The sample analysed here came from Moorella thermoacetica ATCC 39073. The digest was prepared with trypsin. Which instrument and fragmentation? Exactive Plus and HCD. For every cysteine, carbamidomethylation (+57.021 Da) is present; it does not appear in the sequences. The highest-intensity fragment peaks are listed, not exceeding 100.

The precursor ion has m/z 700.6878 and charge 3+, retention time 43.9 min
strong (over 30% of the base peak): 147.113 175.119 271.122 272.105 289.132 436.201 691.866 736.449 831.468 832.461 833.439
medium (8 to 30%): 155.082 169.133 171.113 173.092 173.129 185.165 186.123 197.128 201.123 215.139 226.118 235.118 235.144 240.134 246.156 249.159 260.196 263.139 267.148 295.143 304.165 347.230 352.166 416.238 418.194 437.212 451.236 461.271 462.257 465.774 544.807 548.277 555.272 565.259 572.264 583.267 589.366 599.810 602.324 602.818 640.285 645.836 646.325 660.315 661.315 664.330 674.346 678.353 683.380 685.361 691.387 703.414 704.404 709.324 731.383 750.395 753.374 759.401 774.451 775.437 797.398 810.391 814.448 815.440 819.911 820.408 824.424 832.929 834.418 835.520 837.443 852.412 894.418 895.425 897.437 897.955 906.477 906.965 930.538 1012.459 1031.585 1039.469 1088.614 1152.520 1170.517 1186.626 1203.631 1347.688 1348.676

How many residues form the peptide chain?
20 residues long.

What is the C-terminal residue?
Lysine, symbol K.

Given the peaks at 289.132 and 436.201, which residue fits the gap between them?
The gap comes to 147.069. The residue that fits is phenylalanine (F), residue mass 147.068.

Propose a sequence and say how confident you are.
CKFFGLGSDGTVGANKNSIK, high

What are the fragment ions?
147.11 -> y1, 171.11 -> int(GL), 173.13 -> int(TV-CO), 201.12 -> int(TV), 260.20 -> y2, 267.15 -> int(FF-CO), 271.12 -> b2-H2O, 272.11 -> b2-NH3, 289.13 -> b2, 295.14 -> int(FF), 347.23 -> y3, 352.17 -> int(FFG), 416.24 -> y8^2+, 418.19 -> b3-H2O, 436.20 -> b3, 461.27 -> y4, 465.77 -> y9^2+, 544.81 -> y11^2+, 555.27 -> a4, 565.26 -> b4-H2O, 583.27 -> b4, 589.37 -> y5, 602.32 -> y12^2+, 640.29 -> b5, 645.84 -> y13^2+, 674.35 -> y14^2+, 703.41 -> y6, 750.40 -> y16-H2O^2+, 753.37 -> b6, 759.40 -> y16^2+, 774.45 -> y7, 810.39 -> b7, 814.45 -> y8-NH3, 820.41 -> b16^2+, 824.42 -> y17-NH3^2+, 831.47 -> y8, 832.93 -> y17^2+, 897.44 -> b8, 897.96 -> y18-NH3^2+, 906.48 -> y18^2+, 930.54 -> y9, 1012.46 -> b9, 1031.59 -> y10, 1088.61 -> y11, 1152.52 -> b11-H2O, 1170.52 -> b11, 1186.63 -> y12-NH3, 1203.63 -> y12, 1347.69 -> y14

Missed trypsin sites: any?
2, located after K2 and K16.

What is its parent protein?
Pyruvate:ferredoxin oxidoreductase (Moth_0064, Q2RMD6), residues 417 to 436 (shared; other genes: 1).

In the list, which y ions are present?
y1, y2, y3, y4, y5, y6, y7, y8, y9, y10, y11, y12, y13, y14, y16, y17 and y18.

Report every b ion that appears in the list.
b2, b3, b4, b5, b6, b7, b8, b9, b11 and b16.